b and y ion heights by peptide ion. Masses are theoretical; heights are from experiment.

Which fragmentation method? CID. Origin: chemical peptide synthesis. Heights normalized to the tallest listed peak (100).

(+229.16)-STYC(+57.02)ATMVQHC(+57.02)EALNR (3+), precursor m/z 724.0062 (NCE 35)
	289.162; 7 "y2"
	381.682; 3 "y6^2"
	402.246; 10 "y3"
	418.250; 4 "b2"
	450.211; 33 "y7^2"
	473.283; 26 "y4"
	514.241; 22 "y8^2"
	563.775; 22 "y9^2"
	581.313; 17 "b3"
	602.326; 28 "y5"
	629.295; 13 "y10^2"
	679.819; 14 "y11^2"
	704.831; 33 "b10^2"
	741.344; 16 "b4"
	762.356; 96 "y6"
	784.846; 19 "b11^2"
	795.353; 3 "y13^2"
	812.381; 23 "b5"
	849.368; 30 "b12^2"
	876.884; 4 "y14^2"
	884.886; 20 "b13^2"
	899.415; 100 "y7"
	913.429; 43 "b6"
	927.408; 7 "y15^2"
	941.428; 17 "b14^2"
	998.450; 26 "b15^2"
	1027.474; 51 "y8"
	1044.469; 35 "b7"
	1126.542; 19 "y9"
	1143.538; 28 "b8"
	1257.583; 4 "y10"
	1271.596; 23 "b9"
	1358.630; 3 "y11"

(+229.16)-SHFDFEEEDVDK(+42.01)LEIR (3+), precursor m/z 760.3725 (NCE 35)
	288.203; 13 "y2"
	301.168; 4 "b3^2"
	317.202; 3 "b1"
	350.721; 2 "y5^2"
	358.682; 12 "b4^2"
	408.235; 2 "y6^2"
	417.246; 19 "y3"
	432.216; 10 "b5^2"
	454.261; 5 "b2"
	457.769; 7 "y7^2"
	496.737; 19 "b6^2"
	515.282; 6 "y8^2"
	530.330; 24 "y4"
	561.259; 34 "b7^2"
	579.804; 4 "y9^2"
	601.330; 8 "b3"
	625.780; 31 "b8^2"
	644.325; 4 "y10^2"
	683.293; 100 "b9^2"
	700.435; 24 "y5"
	708.846; 11 "y11^2"
	716.357; 21 "b4"
	732.828; 43 "b10^2"
	782.380; 6 "y12^2"
	790.341; 21 "b11^2"
	815.462; 59 "y6"
	839.894; 2 "y13^2"
	863.425; 7 "b5"
	875.394; 59 "b12^2"
	913.428; 8 "y14^2"
	914.531; 16 "y7"
	931.936; 24 "b13^2"
	981.958; 4 "y15^2"
	992.468; 11 "b6"
	996.457; 52 "b14^2"
	1029.557; 25 "y8"
	1052.999; 47 "b15^2"
	1121.510; 6 "b7"
	1158.600; 10 "y9"
	1250.553; 2 "b8"
	1287.643; 6 "y10"
	1365.580; 16 "b9"
	1464.648; 1 "b10"

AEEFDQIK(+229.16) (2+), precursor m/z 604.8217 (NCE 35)
	201.087; 5 "b2"
	330.130; 7 "b3"
	366.726; 1 "y4^2"
	376.276; 100 "y1"
	440.260; 4 "y5^2"
	477.198; 7 "b4"
	489.360; 45 "y2"
	504.782; 12 "y6^2"
	569.303; 5 "y7^2"
	592.225; 11 "b5"
	617.418; 15 "y3"
	720.284; 21 "b6"
	732.445; 18 "y4"
	833.368; 45 "b7"
	879.514; 15 "y5"
	1008.556; 3 "y6"

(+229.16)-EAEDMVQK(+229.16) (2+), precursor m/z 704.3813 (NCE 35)
	359.213; 21 "b1"
	376.276; 27 "y1"
	430.250; 10 "b2"
	504.334; 29 "y2"
	559.292; 20 "b3"
	603.403; 18 "y3"
	674.319; 100 "b4"
	734.443; 92 "y4"
	805.360; 25 "b5"
	849.470; 23 "y5"
	904.428; 24 "b6"
	978.513; 15 "y6"
	1032.487; 23 "b7"
	1049.550; 30 "y7"

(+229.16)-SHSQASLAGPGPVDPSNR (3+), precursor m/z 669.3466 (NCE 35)
	317.202; 2 "b1"
	335.180; 4 "b4^2"
	344.175; 1 "y6^2"
	370.698; 19 "b5^2"
	376.194; 14 "y3"
	392.701; 9 "y7^2"
	414.214; 21 "b6^2"
	421.212; 2 "y8^2"
	454.261; 4 "b2"
	469.738; 100 "y9^2"
	470.756; 32 "b7^2"
	473.247; 92 "y4"
	498.249; 46 "y10^2"
	506.275; 85 "b8^2"
	533.767; 19 "y11^2"
	534.785; 88 "b9^2"
	541.293; 6 "b3"
	583.312; 10 "b10^2"
	588.274; 17 "y5"
	590.309; 4 "y12^2"
	611.823; 37 "b11^2"
	633.826; 17 "y13^2"
	660.349; 54 "b12^2"
	687.342; 5 "y6"
	709.883; 19 "b13^2"
	733.373; 3 "y15^2"
	740.389; 6 "b5"
	767.397; 36 "b14^2"
	776.889; 3 "y16^2"
	784.395; 27 "y7"
	815.923; 4 "b15^2"
	827.421; 3 "b6"
	841.416; 12 "y8"
	859.439; 5 "b16^2"
	916.460; 10 "b17^2"
	938.469; 54 "y9"
	940.505; 11 "b7"
	995.490; 43 "y10"
	1011.542; 24 "b8"
	1066.528; 15 "y11"
	1068.564; 41 "b9"
	1165.616; 2 "b10"
	1179.612; 9 "y12"
	1222.638; 2 "b11"

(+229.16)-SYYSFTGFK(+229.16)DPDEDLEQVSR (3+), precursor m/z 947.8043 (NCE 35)
	317.202; 1 "b1"
	480.266; 3 "b2"
	489.278; 4 "y4"
	618.321; 1 "y5"
	643.329; 5 "b3"
	730.361; 2 "b4"
	731.405; 12 "y6"
	770.416; 8 "b9^2"
	827.930; 100 "b10^2"
	830.423; 6 "y12^2"
	846.432; 3 "y7"
	876.456; 2 "b11^2"
	877.429; 2 "b5"
	903.957; 8 "y13^2"
	932.468; 3 "y14^2"
	933.969; 10 "b12^2"
	975.474; 9 "y8"
	978.477; 2 "b6"
	982.992; 2 "y15^2"
	998.491; 2 "b13^2"
	1035.499; 1 "b7"
	1056.004; 10 "b14^2"
	1100.042; 3 "y17^2"
	1112.546; 2 "b15^2"
	1177.068; 7 "b16^2"
	1181.574; 2 "y18^2"
	1182.567; 1 "b8"
	1187.554; 37 "y10"
	1241.097; 1 "b17^2"
	1263.105; 4 "y19^2"
	1290.631; 1 "b18^2"
	1302.581; 2 "y11"
	1334.147; 4 "b19^2"
	1539.825; 1 "b9"
	1654.852; 2 "b10"